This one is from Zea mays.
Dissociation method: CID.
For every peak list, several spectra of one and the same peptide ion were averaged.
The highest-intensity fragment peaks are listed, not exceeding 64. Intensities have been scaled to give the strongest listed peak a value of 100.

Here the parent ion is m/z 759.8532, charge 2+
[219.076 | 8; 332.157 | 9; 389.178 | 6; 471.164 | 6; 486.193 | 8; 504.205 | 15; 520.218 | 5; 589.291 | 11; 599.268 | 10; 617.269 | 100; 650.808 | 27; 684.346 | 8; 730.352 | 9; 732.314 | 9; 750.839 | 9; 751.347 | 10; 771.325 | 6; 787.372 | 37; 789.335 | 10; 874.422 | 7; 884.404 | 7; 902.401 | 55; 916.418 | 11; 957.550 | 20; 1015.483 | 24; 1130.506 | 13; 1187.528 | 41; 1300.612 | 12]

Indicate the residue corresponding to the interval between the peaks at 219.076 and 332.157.
Gap 113.081: leucine or isoleucine (L/I), residue mass 113.084.

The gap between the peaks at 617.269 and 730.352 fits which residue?
Gap 113.083: leucine or isoleucine (L/I), residue mass 113.084.

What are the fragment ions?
{"y4": 520.218, "y5": 617.269, "y6": 730.352, "y7": 787.372, "y9": 1015.483, "y10": 1130.506, "y11": 1187.528, "y12": 1300.612, "y12++": 650.808, "b2": 219.076, "b3": 332.157, "b4": 389.178, "b5": 504.205, "b7": 732.314, "b8": 789.335, "b5-H2O": 486.193, "b8-H2O": 771.325, "b9-H2O": 884.404, "precursor-H2O++": 750.839, "int PEED": 471.164, "precursor-H2O++ isotope": 751.347}

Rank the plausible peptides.
SMLGDLDGLPEEDK
Match probability: 99%

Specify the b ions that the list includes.
b2, b3, b4, b5, b7 and b8.